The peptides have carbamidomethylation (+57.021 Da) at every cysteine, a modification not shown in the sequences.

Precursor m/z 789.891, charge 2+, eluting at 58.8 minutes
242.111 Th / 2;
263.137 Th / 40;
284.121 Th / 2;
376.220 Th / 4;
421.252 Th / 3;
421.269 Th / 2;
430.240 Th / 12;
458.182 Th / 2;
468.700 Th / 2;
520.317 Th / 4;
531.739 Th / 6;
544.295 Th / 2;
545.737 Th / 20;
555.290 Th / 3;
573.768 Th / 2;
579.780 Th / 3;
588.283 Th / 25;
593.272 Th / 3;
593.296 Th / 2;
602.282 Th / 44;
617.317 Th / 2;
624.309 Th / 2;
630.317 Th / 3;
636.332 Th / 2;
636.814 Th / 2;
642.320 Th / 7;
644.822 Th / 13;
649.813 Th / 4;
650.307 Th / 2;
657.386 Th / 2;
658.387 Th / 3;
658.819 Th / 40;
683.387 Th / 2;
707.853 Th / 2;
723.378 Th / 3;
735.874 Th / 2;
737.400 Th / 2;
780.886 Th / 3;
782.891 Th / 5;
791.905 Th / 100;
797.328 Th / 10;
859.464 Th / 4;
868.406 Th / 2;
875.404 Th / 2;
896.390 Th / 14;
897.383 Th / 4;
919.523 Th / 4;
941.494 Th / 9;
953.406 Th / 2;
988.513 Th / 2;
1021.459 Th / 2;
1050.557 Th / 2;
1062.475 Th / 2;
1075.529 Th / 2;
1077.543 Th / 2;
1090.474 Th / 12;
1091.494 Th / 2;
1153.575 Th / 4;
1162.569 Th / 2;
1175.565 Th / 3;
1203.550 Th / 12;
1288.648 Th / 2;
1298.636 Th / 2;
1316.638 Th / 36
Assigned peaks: b3 = 242.111; y2 = 263.137; y3 = 376.220; int(GHLI) = 421.252; b5 = 458.182; b11^2+ = 545.737; b12-H2O^2+ = 593.272; b12^2+ = 602.282; b13-H2O^2+ = 649.813; b13^2+ = 658.819; y6 = 683.387; precursor-H2O^2+ = 780.886; b8 = 797.328; b9 = 896.390; y8 = 919.523; b10 = 953.406; y9 = 1050.557; a11 = 1062.475; b11 = 1090.474; b12 = 1203.550; a13 = 1288.648; b13-H2O = 1298.636; b13 = 1316.638
Putative IDs: {"GPSSEAMHVGHLIPF": "high, 99%"}
Mods: none
Theoretical neutral mass: 1577.7660 Da
Cleavages seen: 10 of 14
Source protein: Tryptophan--tRNA ligase, cytoplasmic (WARS1, P23381)
Taxon: Homo sapiens
Order not shown by the fragments: G1-S3, S4-E5, P14-F15

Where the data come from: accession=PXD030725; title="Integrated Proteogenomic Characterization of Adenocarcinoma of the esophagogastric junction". Organism(s): Homo sapiens. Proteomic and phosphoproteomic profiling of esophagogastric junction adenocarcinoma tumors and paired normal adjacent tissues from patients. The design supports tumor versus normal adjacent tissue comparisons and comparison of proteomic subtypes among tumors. Recorded for this sample: material: esophagogastric junction tissue. The digesting enzyme was trypsin. Data acquired on autoflex.